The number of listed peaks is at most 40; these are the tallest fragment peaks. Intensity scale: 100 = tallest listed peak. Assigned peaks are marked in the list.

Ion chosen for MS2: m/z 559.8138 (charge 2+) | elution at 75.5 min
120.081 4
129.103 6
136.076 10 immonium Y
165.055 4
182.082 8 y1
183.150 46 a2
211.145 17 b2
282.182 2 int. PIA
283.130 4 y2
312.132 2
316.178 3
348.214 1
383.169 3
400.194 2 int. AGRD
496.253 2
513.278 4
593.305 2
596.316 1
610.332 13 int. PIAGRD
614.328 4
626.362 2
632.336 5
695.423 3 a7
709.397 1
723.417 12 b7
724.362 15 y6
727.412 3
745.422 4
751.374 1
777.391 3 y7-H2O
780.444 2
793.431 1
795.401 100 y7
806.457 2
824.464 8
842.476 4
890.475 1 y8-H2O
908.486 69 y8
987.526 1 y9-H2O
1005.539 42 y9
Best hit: IPIAGRDITY (prob. 99%)
Chemical formula: C51H83N13O15; Theoretical neutral mass: 1117.6132 Da; Explained intensity: 84%; Cleavages seen: 7 of 9; Stretches of unproven order: G5-D7

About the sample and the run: The sample comes from Homo sapiens. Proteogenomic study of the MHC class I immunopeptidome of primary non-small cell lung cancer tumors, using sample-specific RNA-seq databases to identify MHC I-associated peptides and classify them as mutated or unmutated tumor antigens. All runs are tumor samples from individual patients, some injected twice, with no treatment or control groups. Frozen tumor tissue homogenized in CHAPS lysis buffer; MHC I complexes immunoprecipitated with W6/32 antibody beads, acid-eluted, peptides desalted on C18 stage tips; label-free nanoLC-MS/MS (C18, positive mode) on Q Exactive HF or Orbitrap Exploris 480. Recorded for this sample: material: lung tumor tissue; clinical group: non-small cell lung carcinoma; extract: MHC class I immunoprecipitation (W6/32), eluted peptides. Take into account that no protease digestion was applied to these peptides.